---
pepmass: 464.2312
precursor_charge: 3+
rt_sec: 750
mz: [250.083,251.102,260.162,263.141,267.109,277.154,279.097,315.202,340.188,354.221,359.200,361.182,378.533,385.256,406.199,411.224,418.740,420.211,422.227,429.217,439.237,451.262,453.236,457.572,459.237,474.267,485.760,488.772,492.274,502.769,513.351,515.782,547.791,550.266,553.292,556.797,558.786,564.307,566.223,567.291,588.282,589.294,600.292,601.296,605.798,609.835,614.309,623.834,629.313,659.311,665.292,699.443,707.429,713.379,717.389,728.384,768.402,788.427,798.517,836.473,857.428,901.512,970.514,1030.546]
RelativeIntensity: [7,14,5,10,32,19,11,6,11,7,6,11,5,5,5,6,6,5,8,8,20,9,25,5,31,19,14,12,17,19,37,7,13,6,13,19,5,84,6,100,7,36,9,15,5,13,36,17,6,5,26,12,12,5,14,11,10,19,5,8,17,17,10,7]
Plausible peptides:
#1 YDEFEGHPLRK (0.99)
Chemical formula: C63H91N17O19
Theoretical neutral mass: 1389.6677 Da
Precursor mass error: +2.9 ppm
Intensity explained: 19%
Cleavages seen: 6 of 10
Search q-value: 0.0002
Protein: NADH-quinone oxidoreductase subunit C (nuoC, Q1D8S6)
Observed mass: 1389.672 Da
What each peak is: {"y4": 513.351, "y6": 707.429, "y6^2": 354.221, "y7": 836.473, "y7^2": 418.740, "y8^2": 492.274, "y9^2": 556.797, "y10^2": 614.309, "b2": 279.097, "y9-18^2": 547.791, "y10-17^2": 605.798, "a2": 251.102}

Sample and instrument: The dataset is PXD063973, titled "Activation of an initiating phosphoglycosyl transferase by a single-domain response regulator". The sample is from Myxococcus xanthus DK 1622. Recorded for this sample: strain: DK1622 background; material: cells. Digestion protease: trypsin. Instrument: Orbitrap Exploris 480 (fragmentation by HCD).